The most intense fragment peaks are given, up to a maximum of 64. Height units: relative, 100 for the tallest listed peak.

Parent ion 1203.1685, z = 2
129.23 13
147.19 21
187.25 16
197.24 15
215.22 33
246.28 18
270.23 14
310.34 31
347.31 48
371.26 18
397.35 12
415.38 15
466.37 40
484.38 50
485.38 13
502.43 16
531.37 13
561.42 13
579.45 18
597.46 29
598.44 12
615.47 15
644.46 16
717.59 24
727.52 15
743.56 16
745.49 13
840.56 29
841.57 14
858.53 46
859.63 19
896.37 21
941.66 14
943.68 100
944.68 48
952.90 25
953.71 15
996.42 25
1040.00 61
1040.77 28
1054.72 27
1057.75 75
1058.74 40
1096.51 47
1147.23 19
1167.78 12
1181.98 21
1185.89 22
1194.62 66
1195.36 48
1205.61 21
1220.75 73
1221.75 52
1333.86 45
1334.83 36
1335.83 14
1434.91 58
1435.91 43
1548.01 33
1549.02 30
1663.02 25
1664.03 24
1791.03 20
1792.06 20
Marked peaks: y1 +K = 147.19; y2 +V = 246.28; y3 +T = 347.31; y5 +TI = 561.42; y6 +R = 717.59; y8 +PE = 943.68; y9 +N = 1057.75; y10 +Y = 1220.75; y11 +L = 1333.86; y12 +T = 1434.91; y13 +L = 1548.01; y14 +D = 1663.02; y15 +Q = 1791.03; y15++ = 896.37; y16++ +L = 952.90; y17++ +S = 996.42; y18++ +S = 1040.00; y19++ +I = 1096.51; b2 +IT = 215.22; b4 +IS = 415.38; b5 +S = 502.43; b6 +L = 615.47; b7 +Q = 743.56; b8 +D = 858.53; b11 +LTL = 1185.89; y1-H2O = 129.23; b2-H2O = 197.24; b3-H2O = 310.34; b4-H2O = 397.35; b5-H2O = 484.38; b6-H2O = 597.46; b8-H2O = 840.56; b10-H2O = 1054.72; b11-H2O = 1167.78; a2 = 187.25; parent-H2O++ = 1194.62; b5-H2O iso1 = 485.38; b6-H2O iso1 = 598.44; b8 iso1 = 859.63; y8 iso1 = 944.68; y9 iso1 = 1058.74; y10 iso1 = 1221.75; y11 iso1 = 1334.83; y12 iso1 = 1435.91; y13 iso1 = 1549.02; y14 iso1 = 1664.03; y15 iso1 = 1792.06
Rank 1: ITISSLQDLTLYNPERTITVK (firm)
PTMs: none
Precursor mass error: +0.5 ppm
Matched intensity: 82%
Backbone bonds with an ion: 17 of 20
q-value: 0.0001

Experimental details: Species: Homo sapiens. Conditions of this sample: strain: HEK293T; material: cells; extract: GFP-Trap immunoprecipitate, on-bead tryptic digest. The proteins had been digested by trypsin. Acquisition: HCD on Orbitrap Fusion. Fragments were measured at unit resolution, so match them within 0.5 m/z.